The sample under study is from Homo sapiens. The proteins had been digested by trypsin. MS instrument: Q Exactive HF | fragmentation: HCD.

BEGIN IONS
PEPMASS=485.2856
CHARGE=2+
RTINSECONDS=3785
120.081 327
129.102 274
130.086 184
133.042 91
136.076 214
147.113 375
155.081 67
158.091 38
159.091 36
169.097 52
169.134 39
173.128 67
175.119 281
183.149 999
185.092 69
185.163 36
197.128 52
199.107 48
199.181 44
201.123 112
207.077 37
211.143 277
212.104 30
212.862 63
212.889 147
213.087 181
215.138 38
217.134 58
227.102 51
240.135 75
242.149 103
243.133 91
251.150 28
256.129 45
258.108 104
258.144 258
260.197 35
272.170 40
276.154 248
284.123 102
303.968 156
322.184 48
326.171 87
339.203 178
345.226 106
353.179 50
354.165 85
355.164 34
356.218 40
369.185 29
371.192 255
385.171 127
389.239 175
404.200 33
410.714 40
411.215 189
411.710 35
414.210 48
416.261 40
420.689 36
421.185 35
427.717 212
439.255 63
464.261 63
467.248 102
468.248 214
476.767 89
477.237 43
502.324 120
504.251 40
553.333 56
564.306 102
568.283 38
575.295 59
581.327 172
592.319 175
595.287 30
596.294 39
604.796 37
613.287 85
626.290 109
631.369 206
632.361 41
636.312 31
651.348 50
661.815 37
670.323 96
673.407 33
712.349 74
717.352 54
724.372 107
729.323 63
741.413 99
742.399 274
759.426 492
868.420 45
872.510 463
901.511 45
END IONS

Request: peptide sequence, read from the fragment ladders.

With a charge of 2+, the precursor at m/z 485.2856 amounts to 968.557 Da as a neutral molecule.

y ions in order from the C-terminus, measured from water plus a proton (19.018):
y1 147.113: +128.095 = K
y2 276.154: +129.041 = E
y3 389.239: +113.085 = L/I
y4 502.324: +113.085 = L/I
y5 631.369: +129.045 = E
y6 759.426: +128.057 = Q
y7 872.510: +113.084 = L/I
Intact peptide (MH+) less the final y ion: 97.05 = P

b series, reading in from the N-terminus, initial value a proton (1.007):
b2 211.143: +210.136 = tentatively L/I + P, order unknown
b3 339.203: +128.060 = Q
b4 468.248: +129.045 = E
b5 581.327: +113.079 = L/I
Subtracting water and the last b ion from MH+: 370.23 = a gap of unknown composition

Match: PLQELIEK, calculated mass 968.554 Da. The steps do not tell L from I, so the letters chosen there are not shown by the ladders.

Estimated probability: 99%
Fragment annotation:
147.113,y1
276.154,y2
389.239,y3
502.324,y4
631.369,y5
759.426,y6
872.510,y7
211.143,b2
339.203,b3
468.248,b4
581.327,b5
129.102,y1-H2O
130.086,y1-NH3
258.144,y2-H2O
741.413,y6-H2O
742.399,y6-NH3
564.306,b5-NH3
183.149,a2
553.333,a5
476.767,p-NH3(2+)
215.138,internal EL-CO
242.149,internal LQ
243.133,internal EL
258.108,internal QE
356.218,internal ELI
371.192,internal LQE